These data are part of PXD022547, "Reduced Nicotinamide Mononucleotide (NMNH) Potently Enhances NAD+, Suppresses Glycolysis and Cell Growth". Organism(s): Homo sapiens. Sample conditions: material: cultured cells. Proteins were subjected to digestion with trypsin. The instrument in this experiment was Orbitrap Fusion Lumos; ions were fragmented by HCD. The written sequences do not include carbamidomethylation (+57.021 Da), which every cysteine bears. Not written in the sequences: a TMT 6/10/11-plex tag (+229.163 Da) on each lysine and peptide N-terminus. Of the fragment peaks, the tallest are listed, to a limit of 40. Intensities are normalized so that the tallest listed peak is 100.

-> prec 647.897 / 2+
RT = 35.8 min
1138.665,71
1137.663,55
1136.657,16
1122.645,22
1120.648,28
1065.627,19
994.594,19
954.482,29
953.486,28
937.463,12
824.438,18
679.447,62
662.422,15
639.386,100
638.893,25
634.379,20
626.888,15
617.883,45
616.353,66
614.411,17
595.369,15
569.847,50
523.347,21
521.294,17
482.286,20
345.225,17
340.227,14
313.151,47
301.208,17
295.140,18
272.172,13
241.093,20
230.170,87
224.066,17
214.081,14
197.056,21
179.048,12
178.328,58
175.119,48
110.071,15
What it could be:
1. ASLDFKR, probability 40%
2. ASIDFKR, probability 40%
Leucine and isoleucine cannot be told apart here.
Matched peaks for the first candidate: prec-NH3^2+ (639.386); cleaved tag (230.170); b4 (616.353); y3 (679.447); y1 (175.119); prec-H2O^2+ (638.893); y6 (994.594); b1 (301.208); y3-NH3 (662.422)